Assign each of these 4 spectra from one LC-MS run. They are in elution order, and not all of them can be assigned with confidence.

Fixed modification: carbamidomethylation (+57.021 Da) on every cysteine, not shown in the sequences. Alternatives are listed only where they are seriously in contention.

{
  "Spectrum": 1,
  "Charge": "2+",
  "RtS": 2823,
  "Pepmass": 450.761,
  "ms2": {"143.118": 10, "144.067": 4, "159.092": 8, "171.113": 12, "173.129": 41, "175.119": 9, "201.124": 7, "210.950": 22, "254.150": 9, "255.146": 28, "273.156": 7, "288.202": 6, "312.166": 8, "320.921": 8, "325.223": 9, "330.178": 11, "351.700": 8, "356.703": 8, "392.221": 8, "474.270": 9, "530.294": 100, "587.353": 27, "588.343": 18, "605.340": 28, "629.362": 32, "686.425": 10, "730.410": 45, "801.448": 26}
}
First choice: no peptide assigned

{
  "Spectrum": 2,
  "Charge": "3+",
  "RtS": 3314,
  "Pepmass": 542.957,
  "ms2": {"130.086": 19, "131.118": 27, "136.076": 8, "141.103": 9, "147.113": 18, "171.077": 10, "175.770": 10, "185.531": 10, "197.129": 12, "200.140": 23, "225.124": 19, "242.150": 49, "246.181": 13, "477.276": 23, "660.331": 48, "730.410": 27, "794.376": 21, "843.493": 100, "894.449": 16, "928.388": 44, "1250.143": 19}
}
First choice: unknown

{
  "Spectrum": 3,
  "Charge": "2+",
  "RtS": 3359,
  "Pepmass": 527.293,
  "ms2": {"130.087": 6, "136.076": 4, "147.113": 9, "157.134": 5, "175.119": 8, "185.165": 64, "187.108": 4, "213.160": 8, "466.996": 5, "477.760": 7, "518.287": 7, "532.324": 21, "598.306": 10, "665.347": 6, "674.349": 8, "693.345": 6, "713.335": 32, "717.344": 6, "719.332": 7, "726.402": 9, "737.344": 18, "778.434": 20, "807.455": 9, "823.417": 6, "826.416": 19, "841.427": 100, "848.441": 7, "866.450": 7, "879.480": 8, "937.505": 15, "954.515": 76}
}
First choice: VLKAQSDHR (0.65) / other (0.35)
Ion assignments: 175.12: y1; 185.17: a2; 213.16: b2; 477.76: y8 2+; 518.29: p-H2O 2+; 713.34: y6; 823.42: y7-H2O; 841.43: y7; 879.48: b8; 954.52: y8

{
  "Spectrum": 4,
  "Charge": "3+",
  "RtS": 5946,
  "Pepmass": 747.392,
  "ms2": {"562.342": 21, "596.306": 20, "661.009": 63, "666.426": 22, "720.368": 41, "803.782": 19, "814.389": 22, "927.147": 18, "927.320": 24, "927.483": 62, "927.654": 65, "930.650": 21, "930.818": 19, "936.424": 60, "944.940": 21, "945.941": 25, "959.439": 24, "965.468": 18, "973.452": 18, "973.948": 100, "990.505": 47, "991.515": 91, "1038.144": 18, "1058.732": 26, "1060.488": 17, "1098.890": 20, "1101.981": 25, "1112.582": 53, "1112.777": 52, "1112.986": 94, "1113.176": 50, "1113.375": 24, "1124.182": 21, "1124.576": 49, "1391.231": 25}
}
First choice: no peptide assigned

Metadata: Sampled organism(s): Mus musculus. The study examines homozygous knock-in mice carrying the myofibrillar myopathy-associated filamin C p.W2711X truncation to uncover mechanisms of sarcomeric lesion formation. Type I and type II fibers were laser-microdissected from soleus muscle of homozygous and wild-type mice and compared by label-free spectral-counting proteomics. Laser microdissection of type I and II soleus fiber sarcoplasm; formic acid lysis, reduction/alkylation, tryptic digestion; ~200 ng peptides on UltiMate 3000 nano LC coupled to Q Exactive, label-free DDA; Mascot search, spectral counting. Recorded for this sample: material: soleus muscle fiber sarcoplasm, laser-microdissected; extract: tryptic digest. Proteins were subjected to digestion with trypsin. The data come from Q Exactive.